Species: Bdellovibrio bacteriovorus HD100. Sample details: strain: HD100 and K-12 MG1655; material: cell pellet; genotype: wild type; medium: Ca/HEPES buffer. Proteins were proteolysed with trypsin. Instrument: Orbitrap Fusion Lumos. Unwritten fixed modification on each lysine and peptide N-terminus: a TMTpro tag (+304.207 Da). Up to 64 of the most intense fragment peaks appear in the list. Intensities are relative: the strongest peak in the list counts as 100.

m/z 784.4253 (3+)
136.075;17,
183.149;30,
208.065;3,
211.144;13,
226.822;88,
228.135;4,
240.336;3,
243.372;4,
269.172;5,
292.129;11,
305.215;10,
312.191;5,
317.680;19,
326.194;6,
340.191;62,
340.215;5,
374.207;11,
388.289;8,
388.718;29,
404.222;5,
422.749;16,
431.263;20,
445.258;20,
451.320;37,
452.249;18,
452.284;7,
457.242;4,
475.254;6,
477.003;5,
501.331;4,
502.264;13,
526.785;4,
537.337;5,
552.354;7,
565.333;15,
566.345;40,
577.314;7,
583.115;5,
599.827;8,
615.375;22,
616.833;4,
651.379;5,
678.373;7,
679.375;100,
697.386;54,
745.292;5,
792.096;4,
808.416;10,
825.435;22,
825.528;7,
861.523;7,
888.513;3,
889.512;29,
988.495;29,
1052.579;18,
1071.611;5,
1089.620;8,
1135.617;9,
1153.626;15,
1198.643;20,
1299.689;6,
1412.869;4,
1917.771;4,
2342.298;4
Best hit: M(ox)INPIYTPIYQMDK - 0.99
Formula: C95[13C]14H173N19[15N]4O29S2
Calculated mass: 2350.2562 Da
Mass error: -0.9 ppm
Explained intensity: 63%
Cleavages seen: 9 of 13
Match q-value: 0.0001
Protein: KAP NTPase domain-containing protein (Bd0194, Q6MR98)
Location: 483-496
Species: Bdellovibrio bacteriovorus
What each peak is: b(3) (679.375) | y(3)-H2O++ (340.191) | y(3) (697.386) | y(2) (566.345) | y(1) (451.320) | int PI-CO (183.149) | b(5) (889.512) | b(3)-CH4SO (615.375) | y(7) (1198.643) | b(1) (452.249) | b(6) (1052.579) | immonium Y (136.075) | b(7) (1153.626) | b(2) (565.333) | int PI (211.144) | int PIYQ (502.264) | int PIY (374.207) | int YQ (292.129) | cleaved tag (305.215) | y(4)-NH3 (808.416) | b(7)-H2O (1135.617) | y(7)++ (599.827) | b(7)-CH4SO (1089.620) | a(5) (861.523) | int PIYT (475.254) | y(8) (1299.689) | int TPI (312.191) | a(2) (537.337) | y(4)-H2O++ (404.222) | a(3) (651.379) | b(2)-CH4SO (501.331) | int IN (228.135)